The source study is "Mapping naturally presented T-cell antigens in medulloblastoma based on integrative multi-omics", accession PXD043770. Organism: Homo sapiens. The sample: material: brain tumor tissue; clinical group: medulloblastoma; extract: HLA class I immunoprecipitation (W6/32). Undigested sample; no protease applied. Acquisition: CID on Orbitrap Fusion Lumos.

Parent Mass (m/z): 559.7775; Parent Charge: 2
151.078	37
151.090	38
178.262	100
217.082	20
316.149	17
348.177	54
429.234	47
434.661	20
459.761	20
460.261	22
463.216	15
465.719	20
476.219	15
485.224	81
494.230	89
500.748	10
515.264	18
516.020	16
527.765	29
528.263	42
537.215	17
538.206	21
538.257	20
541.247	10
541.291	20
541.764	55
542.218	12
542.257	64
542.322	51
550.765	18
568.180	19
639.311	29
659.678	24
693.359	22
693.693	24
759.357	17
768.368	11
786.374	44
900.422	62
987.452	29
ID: GIHETTFNSI (prob. 0.99)
Calculated monoisotopic mass: 1117.5404 Da
Mass error: +0.1 ppm
Bond coverage: 5 of 9
Order taken from the database: G1-T5
Fragment matches:
538.257,b5
639.311,b6
786.374,b7
900.422,b8
987.452,b9
494.230,b9^2
316.149,y3-NH3
463.216,y4-NH3
465.719,y8-H2O^2
768.368,b7-H2O
485.224,b9-H2O^2
550.765,precursor-H2O^2